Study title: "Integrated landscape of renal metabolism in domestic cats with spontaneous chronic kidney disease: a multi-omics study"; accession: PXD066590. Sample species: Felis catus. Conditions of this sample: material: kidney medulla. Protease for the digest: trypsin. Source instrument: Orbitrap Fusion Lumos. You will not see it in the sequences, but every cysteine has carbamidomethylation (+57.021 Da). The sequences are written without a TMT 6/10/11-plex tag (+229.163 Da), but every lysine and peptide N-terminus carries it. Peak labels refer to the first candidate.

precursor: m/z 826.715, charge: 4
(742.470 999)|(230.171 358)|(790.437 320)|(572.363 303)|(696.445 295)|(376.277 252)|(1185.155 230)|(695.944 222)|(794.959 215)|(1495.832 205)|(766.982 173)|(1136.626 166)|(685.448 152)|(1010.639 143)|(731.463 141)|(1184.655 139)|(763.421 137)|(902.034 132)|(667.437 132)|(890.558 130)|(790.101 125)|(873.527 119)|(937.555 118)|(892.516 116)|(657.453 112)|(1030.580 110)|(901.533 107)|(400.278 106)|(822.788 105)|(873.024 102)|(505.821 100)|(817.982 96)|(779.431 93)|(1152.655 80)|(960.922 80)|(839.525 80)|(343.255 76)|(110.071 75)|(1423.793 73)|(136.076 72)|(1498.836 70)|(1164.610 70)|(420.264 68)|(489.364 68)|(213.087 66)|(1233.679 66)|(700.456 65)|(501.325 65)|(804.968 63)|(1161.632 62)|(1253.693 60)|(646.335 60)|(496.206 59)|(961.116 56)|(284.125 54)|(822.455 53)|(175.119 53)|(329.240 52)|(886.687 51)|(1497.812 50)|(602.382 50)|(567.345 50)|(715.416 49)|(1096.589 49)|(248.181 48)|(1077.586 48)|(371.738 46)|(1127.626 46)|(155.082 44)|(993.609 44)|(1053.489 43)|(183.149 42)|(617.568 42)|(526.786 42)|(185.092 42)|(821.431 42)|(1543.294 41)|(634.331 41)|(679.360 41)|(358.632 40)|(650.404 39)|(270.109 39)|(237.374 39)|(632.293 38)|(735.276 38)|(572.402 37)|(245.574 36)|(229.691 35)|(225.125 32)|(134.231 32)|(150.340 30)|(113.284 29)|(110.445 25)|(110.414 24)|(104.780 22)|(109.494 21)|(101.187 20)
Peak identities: intact tag = 230.171, internal PDG = 270.109, internal PDA = 284.125, b1+ = 343.255, y1+ = 376.277, internal PPDGE = 496.206, y7++ = 505.821, b4+ = 572.363, a5+ = 657.453, y10++ = 667.437, b5+ = 685.448, y11++ = 695.944, y11++ M+1 = 696.445, y4+ = 700.456, y12++ = 731.463, b6+ = 742.470, y13++ = 766.982, y22+++ = 790.101, y22+++ M+1 = 790.437, y23+++ = 822.455, y23+++ M+1 = 822.788, b7+ = 839.525, y15++ = 873.024, y15++ M+1 = 873.527, y16++ = 901.533, y16++ M+1 = 902.034, y7-NH3+ = 993.609, y7+ = 1010.639, y22++ = 1184.655, y22++ M+1 = 1185.155
Interpretation: LTAGLGPPPPDGEAGPDAAGPLLPGRPQVK - near certain
Modified residues: only the fixed ones; Monoisotopic mass: 3302.8393 Da; Intensity explained: 55%; Backbone bonds with an ion: 15 of 29; Taxon: Felis catus; Order taken from the database: T2-G4, P9-A14, P16-D17, P21-L23, P24-R26, P27-V29
Probably co-isolated: GITFDSGGISIK, charge 2, m/z 826.98; its peaks: b2+ = 400.278, y2+ = 489.364, b3+ = 501.325, b5+ = 763.421, y7+ = 890.558, b9+ = 1077.586, y9+ = 1152.655, b10+ = 1164.610, y10+ = 1253.693